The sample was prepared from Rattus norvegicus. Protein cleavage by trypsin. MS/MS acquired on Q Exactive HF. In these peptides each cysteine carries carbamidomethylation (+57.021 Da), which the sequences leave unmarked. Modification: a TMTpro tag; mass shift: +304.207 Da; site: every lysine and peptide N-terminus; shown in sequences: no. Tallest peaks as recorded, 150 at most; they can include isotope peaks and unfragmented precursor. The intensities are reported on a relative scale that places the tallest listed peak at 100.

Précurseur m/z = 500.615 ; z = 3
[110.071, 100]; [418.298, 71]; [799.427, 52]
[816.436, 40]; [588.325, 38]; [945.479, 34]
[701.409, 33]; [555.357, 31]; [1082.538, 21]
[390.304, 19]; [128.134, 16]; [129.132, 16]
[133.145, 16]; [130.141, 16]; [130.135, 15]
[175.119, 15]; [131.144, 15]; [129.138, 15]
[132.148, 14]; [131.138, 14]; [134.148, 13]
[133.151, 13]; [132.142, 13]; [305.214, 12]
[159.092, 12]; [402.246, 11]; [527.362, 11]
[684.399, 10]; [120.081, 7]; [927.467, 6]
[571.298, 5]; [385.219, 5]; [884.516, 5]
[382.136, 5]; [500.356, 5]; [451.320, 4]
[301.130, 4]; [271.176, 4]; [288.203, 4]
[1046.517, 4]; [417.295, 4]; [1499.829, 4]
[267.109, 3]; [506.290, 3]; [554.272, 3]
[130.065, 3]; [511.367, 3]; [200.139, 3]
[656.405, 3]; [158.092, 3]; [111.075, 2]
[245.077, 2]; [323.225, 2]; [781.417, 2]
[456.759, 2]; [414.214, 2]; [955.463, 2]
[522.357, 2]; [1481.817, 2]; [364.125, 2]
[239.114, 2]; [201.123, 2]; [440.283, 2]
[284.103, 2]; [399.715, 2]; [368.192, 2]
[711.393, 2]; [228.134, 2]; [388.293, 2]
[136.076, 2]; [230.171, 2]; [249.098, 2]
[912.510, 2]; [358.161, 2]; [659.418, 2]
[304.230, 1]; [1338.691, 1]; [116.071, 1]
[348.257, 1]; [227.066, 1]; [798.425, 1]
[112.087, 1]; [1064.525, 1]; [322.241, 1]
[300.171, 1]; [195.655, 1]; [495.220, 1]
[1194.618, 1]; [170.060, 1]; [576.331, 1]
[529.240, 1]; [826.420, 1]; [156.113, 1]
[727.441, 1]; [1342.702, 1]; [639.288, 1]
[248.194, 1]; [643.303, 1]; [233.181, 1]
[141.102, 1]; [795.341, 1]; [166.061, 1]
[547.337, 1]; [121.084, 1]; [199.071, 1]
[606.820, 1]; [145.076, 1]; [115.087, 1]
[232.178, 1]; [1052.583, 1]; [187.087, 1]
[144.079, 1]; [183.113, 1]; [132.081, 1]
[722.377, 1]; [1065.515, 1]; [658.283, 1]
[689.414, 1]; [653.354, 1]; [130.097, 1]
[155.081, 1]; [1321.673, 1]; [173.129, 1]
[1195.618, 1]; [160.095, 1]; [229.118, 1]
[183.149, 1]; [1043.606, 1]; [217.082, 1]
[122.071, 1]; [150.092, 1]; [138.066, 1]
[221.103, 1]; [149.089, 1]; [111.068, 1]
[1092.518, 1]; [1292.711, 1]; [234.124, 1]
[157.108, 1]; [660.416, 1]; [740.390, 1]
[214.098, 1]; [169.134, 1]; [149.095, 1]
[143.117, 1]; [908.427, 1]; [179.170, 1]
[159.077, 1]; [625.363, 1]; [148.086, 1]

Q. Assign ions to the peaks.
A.
  175.119 y1 +R
  288.203 y2 +I
  402.246 y3 +N
  588.325 y4 +W
  701.409 y5 +I
  816.436 y6 +D
  945.479 y7 +E
  1082.538 y8 +H
  418.298 b1 +I
  555.357 b2 +H
  684.399 b3 +E
  799.427 b4 +D
  912.510 b5 +I
  456.759 b5 2+
  606.820 b7 2+ +WN
  157.108 y1-H2O
  158.092 y1-NH3
  271.176 y2-NH3
  385.219 y3-NH3
  571.298 y4-NH3
  798.425 y6-H2O
  399.715 y6-H2O 2+
  927.467 y7-H2O
  1064.525 y8-H2O
  1065.515 y8-NH3
  781.417 b4-H2O
  1194.618 b7-H2O
  390.304 a1
  527.362 a2
  656.405 a3
  884.516 a5
  1499.829 p
  200.139 NI-CO internal
  201.123 DI-CO internal
  217.082 ED-CO internal
  227.066 ED-H2O internal
  228.134 NI internal
  229.118 DI internal
  239.114 HE-CO internal
  245.077 ED internal
  249.098 HE-H2O internal
  267.109 HE internal
  300.171 IW internal
  301.130 WN internal
  358.161 EDI internal
  364.125 HED-H2O internal
  382.136 HED internal
  414.214 IWN internal
  495.220 HEDI internal
  529.240 DIWN internal
  110.071 imm(H)
  112.087 imm(R-NH3)
  159.092 imm(W)
  305.214 intact tag
  128.134 tag reporter
  129.132 tag reporter
  129.138 tag reporter
  130.135 tag reporter
  130.141 tag reporter
  131.138 tag reporter
  131.144 tag reporter
  132.142 tag reporter
  132.148 tag reporter
  133.145 tag reporter
  133.151 tag reporter
  134.148 tag reporter
  111.075 imm(H) iso1
  160.095 imm(W) iso1
  1195.618 b7-H2O iso1

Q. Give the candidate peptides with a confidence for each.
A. IHEDIWNIR
Posterior probability: 0.99

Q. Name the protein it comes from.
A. Ribonuclease 4 (Rnase4, O55004), residues 74 to 82.

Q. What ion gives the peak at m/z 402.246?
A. The annotation at m/z 402.246 is y3, which stands for the last 3 residues (NIR), charge 1+.

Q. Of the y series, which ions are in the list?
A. y1, y2, y3, y4, y5, y6, y7 and y8.

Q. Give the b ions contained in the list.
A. b1, b2, b3, b4, b5 and b7.